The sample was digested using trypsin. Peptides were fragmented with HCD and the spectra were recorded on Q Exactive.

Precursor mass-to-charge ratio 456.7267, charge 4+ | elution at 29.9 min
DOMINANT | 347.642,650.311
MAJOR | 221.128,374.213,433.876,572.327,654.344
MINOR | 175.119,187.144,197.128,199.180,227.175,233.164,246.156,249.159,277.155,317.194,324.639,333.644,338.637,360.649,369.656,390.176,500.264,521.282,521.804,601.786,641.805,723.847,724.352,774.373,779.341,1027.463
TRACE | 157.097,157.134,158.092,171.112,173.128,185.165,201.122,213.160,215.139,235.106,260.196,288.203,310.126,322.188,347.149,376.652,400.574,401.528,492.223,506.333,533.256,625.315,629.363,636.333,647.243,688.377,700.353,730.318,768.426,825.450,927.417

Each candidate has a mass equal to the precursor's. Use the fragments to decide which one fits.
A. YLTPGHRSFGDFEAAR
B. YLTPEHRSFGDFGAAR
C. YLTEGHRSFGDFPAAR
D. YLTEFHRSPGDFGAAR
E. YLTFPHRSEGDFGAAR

The answer is E, YLTFPHRSEGDFGAAR. b and y ion matches: 7 for A, 9 for B, 6 for C, 8 for D and 13 for E.

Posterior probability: 99%
Fragment assignments:
y1-NH3	158.09
y1	175.12
y2	246.16
a2	249.16
b2	277.16
y3	317.19
y4	374.21
y11+++	401.53
y12+++	433.88
y5	521.28
y10++	533.26
y11++	601.79
y12-NH3++	641.81
y12++	650.31
y13++	723.85
y13++ 13C	724.35
y14++	774.37